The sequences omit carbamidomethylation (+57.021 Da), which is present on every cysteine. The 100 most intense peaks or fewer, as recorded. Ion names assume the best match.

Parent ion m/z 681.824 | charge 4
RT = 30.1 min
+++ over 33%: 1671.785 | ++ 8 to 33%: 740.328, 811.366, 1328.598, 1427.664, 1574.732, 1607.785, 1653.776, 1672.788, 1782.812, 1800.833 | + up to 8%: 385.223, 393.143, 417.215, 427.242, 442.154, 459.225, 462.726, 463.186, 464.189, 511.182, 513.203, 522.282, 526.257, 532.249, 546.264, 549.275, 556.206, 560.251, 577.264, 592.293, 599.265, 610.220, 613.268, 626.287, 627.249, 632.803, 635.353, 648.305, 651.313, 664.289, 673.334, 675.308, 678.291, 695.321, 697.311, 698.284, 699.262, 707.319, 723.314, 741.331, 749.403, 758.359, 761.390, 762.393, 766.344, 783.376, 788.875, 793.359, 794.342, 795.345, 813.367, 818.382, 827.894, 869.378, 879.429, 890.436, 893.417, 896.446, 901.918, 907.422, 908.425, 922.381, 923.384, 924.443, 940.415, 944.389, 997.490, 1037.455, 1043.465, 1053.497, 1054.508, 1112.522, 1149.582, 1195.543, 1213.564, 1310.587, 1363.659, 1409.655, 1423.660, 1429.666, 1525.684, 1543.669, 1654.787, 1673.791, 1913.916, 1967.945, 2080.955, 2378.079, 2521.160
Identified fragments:
mz,ion
385.223,y3 +HTK
522.282,y4 +H
749.403,y6 +NI
896.446,y7 +M[Oxidation]
997.490,y8 +T
1112.522,y9 +D
1213.564,y10 +T
1328.598,y11 +D
1427.664,y12 +V
1574.732,y13 +F
1671.785,y14 +P
1800.833,y15 +E
1913.916,y16 +L
626.287,b5
740.328,b6 +N
811.366,b7 +A
924.443,b8 +L
1053.497,b9 +E
1310.587,y11-H2O
1363.659,y12-CH4SO
1409.655,y12-H2O
1607.785,y14-CH4SO
1653.776,y14-H2O
1782.812,y15-H2O
1967.945,y17-NH3
793.359,b7-H2O
794.342,b7-NH3
907.422,b8-NH3
783.376,a7
393.143,internal DYN
459.225,internal PFVD
513.203,internal AYDY
556.206,internal YDYN
741.331,b6 iso1
795.345,b7-NH3 iso1
908.425,b8-NH3 iso1
1054.508,b9 iso1
1654.787,y14-H2O iso1
1672.788,y14 iso1
1673.791,y14 iso2
Top hit: IAYDYNALEPFVDTDTM[Oxidation]NIHHTK (0.99)
Mods: oxidation on M17 | Formula: C121H178N30O40S | Theoretical neutral mass: 2723.2537 Da | Matched intensity: 78% | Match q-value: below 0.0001 | Neutral mass: 2723.267 Da | Order taken from the database: I1-Y5, N18-I19, H21-K23

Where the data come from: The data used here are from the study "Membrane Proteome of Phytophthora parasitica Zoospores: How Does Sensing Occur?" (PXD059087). The biological source of the sample is Phytophthora nicotianae. Conditions of this sample: material: zoospore flagella membrane fraction; time: zoospore stage; medium: V8 liquid medium, then 2% water agar for 7 days, zoospores released in water; extract: membrane-enriched (Mem-PER), SDS-PAGE gel band in-gel tryptic digest. Protein cleavage by trypsin. Acquisition instrument: timsTOF Pro.